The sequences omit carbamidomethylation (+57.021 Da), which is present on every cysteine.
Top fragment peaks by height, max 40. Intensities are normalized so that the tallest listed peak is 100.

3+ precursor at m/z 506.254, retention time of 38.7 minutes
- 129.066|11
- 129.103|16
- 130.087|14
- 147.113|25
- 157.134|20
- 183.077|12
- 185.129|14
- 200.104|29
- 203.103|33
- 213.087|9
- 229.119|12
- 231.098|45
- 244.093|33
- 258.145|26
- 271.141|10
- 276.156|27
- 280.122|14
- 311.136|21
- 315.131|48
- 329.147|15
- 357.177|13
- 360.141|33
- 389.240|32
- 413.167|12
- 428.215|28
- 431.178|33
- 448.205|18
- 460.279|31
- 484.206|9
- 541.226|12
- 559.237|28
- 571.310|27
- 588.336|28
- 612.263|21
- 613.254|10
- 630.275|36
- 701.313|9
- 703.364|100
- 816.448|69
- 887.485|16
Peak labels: y1-H2O = 129.103 | y1-NH3 = 130.087 | y1 = 147.113 | int AL-CO = 157.134 | int AL = 185.129 | int AQ = 200.104 | a2 = 203.103 | b2-H2O = 213.087 | int LD = 229.119 | b2 = 231.098 | int DQ = 244.093 | y2-H2O = 258.145 | int AQA = 271.141 | y2 = 276.156 | int EAQ-H2O = 311.136 | int DQA = 315.131 | int EAQ = 329.147 | int LDQ = 357.177 | b3 = 360.141 | y3 = 389.240 | b4-H2O = 413.167 | int ALDQ = 428.215 | b4 = 431.178 | y4 = 460.279 | b5-H2O = 541.226 | b5 = 559.237 | y5-NH3 = 571.310 | y5 = 588.336 | b6-H2O = 612.263 | b6-NH3 = 613.254 | b6 = 630.275 | b7 = 701.313 | y6 = 703.364 | y7 = 816.448 | y8 = 887.485
Peptide call: TEEAQAALDQALEK
Certainty: 99%
Mods: none; Matched intensity: 94%; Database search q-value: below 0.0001; Protein: Coatomer subunit epsilon (FUG_LOCUS35120, A0A2H3FFK5); Taxon: Gibberella zeae

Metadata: Sample organism: Fusarium graminearum. Conditions of this sample: extract: stress granule-enriched fraction. Proteins were cut into peptides with trypsin. Measurements were performed with Q Exactive as the instrument.